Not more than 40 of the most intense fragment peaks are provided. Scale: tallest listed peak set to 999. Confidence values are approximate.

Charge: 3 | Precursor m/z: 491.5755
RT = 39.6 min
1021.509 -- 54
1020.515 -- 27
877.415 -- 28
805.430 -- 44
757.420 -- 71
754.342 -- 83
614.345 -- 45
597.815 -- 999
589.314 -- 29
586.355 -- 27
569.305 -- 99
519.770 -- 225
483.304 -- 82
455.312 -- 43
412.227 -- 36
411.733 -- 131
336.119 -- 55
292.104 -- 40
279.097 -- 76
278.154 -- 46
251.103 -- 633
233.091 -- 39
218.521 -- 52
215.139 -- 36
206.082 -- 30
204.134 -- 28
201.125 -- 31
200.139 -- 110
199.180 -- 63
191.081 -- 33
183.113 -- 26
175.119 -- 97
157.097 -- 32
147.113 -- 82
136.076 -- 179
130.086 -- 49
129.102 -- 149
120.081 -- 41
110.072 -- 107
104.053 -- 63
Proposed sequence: DYGVSEYRTVQR
Reliability: fairly high, 90%
Other possibilities: nothing close
Modified residues: none | Elemental formula: C63H97N19O22 | Explained intensity: 69% | Backbone bonds with an ion: 5 of 11 | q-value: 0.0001 | Taxon: Mus musculus
Explained peaks:
1021.509 -- 54 [y8-NH3]
1020.515 -- 27 [y8-H2O]
877.415 -- 28 [?]
805.430 -- 44 [y6-NH3]
757.420 -- 71 [?]
754.342 -- 83 [?]
614.345 -- 45 [?]
597.815 -- 999 [y10++]
589.314 -- 29 [?]
586.355 -- 27 [?]
569.305 -- 99 [y9++]
519.770 -- 225 [y8++]
483.304 -- 82 [?]
455.312 -- 43 [?]
412.227 -- 36 [?]
411.733 -- 131 [y6++]
336.119 -- 55 [b3]
292.104 -- 40 [?]
279.097 -- 76 [b2]
278.154 -- 46 [?]
251.103 -- 633 [a2]
233.091 -- 39 [?]
218.521 -- 52 [?]
215.139 -- 36 [?]
206.082 -- 30 [?]
204.134 -- 28 [?]
201.125 -- 31 [int(TV)]
200.139 -- 110 [?]
199.180 -- 63 [?]
191.081 -- 33 [?]
183.113 -- 26 [int(TV-H2O)]
175.119 -- 97 [y1]
157.097 -- 32 [int(GV)]
147.113 -- 82 [?]
136.076 -- 179 [imm(Y)]
130.086 -- 49 [?]
129.102 -- 149 [int(GV-CO)]
120.081 -- 41 [?]
110.072 -- 107 [?]
104.053 -- 63 [?]

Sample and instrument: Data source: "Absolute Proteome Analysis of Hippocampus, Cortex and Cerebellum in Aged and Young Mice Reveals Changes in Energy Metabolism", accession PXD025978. The biological material was derived from Mus musculus. Recorded for this sample: strain: C57BL/10J; extract: SDS lysate, MED FASP LysC and trypsin digest. Proteins were subjected to digestion with trypsin. The spectra come from Q Exactive HF, and fragmentation was by HCD.